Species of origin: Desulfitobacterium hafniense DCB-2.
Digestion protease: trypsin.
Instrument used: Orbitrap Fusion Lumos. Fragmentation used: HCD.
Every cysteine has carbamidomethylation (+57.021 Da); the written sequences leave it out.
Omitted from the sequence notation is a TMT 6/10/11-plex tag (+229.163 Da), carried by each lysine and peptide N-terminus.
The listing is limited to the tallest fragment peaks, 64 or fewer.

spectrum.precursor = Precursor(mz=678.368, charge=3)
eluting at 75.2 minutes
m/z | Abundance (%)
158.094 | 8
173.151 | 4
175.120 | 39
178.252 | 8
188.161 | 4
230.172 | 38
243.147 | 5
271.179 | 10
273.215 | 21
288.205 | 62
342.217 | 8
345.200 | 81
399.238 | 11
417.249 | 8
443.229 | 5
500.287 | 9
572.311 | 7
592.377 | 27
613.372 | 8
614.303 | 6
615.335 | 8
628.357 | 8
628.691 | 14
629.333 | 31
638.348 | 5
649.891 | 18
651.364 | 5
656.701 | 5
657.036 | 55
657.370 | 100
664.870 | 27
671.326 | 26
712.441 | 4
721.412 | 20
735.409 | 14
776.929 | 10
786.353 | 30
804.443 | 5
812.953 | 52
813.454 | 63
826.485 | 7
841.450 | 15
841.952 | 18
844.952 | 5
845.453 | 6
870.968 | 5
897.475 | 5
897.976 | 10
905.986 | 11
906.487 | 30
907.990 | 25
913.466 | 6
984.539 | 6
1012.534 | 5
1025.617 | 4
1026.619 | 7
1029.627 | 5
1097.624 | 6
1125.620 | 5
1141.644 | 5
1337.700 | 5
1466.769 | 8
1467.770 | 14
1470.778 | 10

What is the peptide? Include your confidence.
DPNDDKNVIM[+15.9949]EIR (99%)

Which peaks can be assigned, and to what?
y(1)-NH3 158.094
y(1) 175.120
intact tag 230.172
y(2)-NH3 271.179
y(2) 288.205
b(1) 345.200
y(3)-H2O 399.238
y(3) 417.249
y(4)-CH4SO 500.287
b(6)^2 572.311
y(5)-CH4SO 613.372
b(7)^2 629.333
prec-CH4SO^3 657.036
prec-CH4SO^3 iso1 657.370
b(4) 671.326
y(6)-CH4SO 712.441
b(9)^2 735.409
b(5) 786.353
y(12)-CH4SO^2 812.953
y(12)-CH4SO^2 iso1 813.454
y(7)-CH4SO 826.485
y(12)^2 844.952
y(12)^2 iso1 845.453
internal PNDDKN 913.466

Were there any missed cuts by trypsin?
The sequence shows 1: after K6.

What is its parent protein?
Peptide chain release factor 1 (prfA, B8FZ76), residues 103 to 115.

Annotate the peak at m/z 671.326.
m/z 671.326 = b(4); the first 4 residues (DPND), charge 1+.